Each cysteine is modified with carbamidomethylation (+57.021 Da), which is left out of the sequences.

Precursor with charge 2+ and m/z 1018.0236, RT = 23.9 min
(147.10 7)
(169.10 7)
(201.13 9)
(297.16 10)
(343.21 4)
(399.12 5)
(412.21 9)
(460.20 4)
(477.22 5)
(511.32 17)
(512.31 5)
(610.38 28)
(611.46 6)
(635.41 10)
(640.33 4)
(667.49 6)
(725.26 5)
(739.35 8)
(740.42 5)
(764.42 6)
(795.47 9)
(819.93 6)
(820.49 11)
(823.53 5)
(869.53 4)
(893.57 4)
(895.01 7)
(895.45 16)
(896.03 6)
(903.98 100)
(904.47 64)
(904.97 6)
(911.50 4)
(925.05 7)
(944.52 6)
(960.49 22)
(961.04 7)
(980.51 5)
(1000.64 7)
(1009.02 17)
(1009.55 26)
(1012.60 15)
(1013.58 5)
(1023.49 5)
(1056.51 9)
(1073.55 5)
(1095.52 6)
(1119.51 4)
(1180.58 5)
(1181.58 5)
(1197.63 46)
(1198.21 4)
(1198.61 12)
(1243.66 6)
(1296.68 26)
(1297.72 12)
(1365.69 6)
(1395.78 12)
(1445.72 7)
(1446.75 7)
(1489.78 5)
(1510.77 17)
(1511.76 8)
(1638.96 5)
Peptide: DIPAKDVVGQTFEGTGSSVK
Match confidence: 0.99
Modifications: none
Formula: C88H143N23O32
Calculated mass: 2034.0269 Da
Mass error: +2.8 ppm
Backbone bonds with an ion: 14 of 19
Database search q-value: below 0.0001
Protein's organism: Nitrosopumilus maritimus
Observed mass: 2034.033 Da
Peak labels: y1 at 147.10, a2 at 201.13, y5-NH3 at 460.20, y5 at 477.22, y7 at 635.41, b6 at 640.33, b7 at 739.35, b7 isotope at 740.42, y8 at 764.42, y16^2+ at 819.93, b8-H2O at 820.49, y9-H2O at 893.57, y18-H2O^2+ at 895.01, b9 at 895.45, y18^2+ at 903.98, y9 at 911.50, y19^2+ at 960.49, prec-H2O^2+ at 1009.02, y10 at 1012.60, y10 isotope at 1013.58, b10 at 1023.49, y12-NH3 at 1180.58, y12 at 1197.63, a12 at 1243.66, y13 at 1296.68, y13 isotope at 1297.72, y14 at 1395.78, y15 at 1510.77, y15 isotope at 1511.76, y16 at 1638.96

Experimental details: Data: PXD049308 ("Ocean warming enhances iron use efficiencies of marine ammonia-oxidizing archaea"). The sample was obtained from Nitrosopumilus maritimus SCM1. Sample details: strain: SCM1; material: whole cells; medium: trace metal clean medium with 1 mM ammonia. Proteins were subjected to digestion with trypsin. The measurements were made on Orbitrap Fusion. Fragment tolerance: 0.5 m/z.